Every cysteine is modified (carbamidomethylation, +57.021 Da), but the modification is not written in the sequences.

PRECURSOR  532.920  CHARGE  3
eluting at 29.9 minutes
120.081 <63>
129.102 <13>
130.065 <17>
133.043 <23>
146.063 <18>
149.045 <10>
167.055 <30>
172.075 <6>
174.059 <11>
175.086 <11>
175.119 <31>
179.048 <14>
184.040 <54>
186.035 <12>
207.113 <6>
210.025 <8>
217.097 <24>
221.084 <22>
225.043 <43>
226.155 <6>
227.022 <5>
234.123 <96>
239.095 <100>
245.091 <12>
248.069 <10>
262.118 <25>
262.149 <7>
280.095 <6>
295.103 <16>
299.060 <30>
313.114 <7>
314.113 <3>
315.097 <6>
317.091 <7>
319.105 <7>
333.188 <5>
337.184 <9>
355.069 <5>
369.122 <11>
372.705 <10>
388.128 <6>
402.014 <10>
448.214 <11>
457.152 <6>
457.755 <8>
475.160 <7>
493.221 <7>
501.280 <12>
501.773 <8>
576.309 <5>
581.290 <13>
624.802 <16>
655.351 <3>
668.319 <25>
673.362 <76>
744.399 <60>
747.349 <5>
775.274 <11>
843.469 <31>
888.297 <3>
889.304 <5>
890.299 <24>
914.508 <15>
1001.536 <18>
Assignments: imm. F at 120.081, imm. C(cam) at 133.043, y1 at 175.119, int(PK) at 226.155, a2 at 234.123, b2-NH3 at 245.091, int(SC) at 248.069, b2 at 262.118, int(CSA) at 319.105, y6^2+ at 337.184, y7^2+ at 372.705, y4 at 448.214, y9^2+ at 457.755, y5 at 576.309, y11^2+ at 581.290, y12^2+ at 624.802, y6-H2O at 655.351, y13^2+ at 668.319, y6 at 673.362, y7 at 744.399, y8 at 843.469, y9 at 914.508, y10 at 1001.536
Plausible peptides:
1. NFSSCSAVAPKTGN(+0.98)R (95%)
Theoretical neutral mass: 1595.7362 Da; Bonds covered: 11 of 14; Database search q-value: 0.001; Protein: Keratin, type II cuticular Hb5 (KRT85, P78386); Organism: Homo sapiens; Measured neutral mass: 1595.738 Da; Order taken from the database: N1-F2, T12-N14

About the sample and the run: In terms of species, the sample is from Homo sapiens. Conditions of this sample: material: hair. The digest was prepared with trypsin. Data were collected with HCD fragmentation on Q Exactive.